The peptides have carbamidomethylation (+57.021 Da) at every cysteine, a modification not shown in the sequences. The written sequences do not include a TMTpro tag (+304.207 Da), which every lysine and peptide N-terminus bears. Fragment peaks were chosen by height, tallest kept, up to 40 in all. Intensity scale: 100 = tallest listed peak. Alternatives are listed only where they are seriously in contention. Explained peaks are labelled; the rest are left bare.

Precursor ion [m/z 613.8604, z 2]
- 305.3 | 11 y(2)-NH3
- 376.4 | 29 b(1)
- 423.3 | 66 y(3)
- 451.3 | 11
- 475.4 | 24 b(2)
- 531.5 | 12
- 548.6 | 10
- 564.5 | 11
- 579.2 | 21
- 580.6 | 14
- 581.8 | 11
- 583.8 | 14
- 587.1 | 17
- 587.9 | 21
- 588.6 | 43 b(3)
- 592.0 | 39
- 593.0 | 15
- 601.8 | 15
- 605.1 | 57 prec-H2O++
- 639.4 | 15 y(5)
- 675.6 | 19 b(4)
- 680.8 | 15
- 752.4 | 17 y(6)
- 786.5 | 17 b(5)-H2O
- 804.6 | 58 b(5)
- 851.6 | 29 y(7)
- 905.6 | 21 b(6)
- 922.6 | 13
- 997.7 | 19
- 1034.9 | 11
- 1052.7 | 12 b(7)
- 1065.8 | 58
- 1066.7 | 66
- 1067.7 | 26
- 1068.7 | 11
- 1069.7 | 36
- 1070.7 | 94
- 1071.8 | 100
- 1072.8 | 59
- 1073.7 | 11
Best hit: AVLSETFR
Match probability: 0.99
Could also be: nothing close
Calculated monoisotopic mass: 1225.6991 Da
Share of listed intensity explained: 36%
Bond coverage: 7 of 7
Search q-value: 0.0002
Source protein: DNA replication ATP-dependent helicase/nuclease DNA2 (DNA2, P51530)
Protein positions: 140-147
Measured neutral mass: 1225.706 Da
Order not shown by the fragments: none

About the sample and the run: Sample species: Homo sapiens. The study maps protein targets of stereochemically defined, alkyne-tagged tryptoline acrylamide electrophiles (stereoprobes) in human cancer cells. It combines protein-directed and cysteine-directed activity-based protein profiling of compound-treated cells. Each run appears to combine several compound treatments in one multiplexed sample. Sample conditions: strain: Ramos; material: cells. Enzymatic digestion was performed using trypsin. The experiment used CID for fragmentation. Low-resolution MS/MS; allow 0.5 m/z on fragment masses.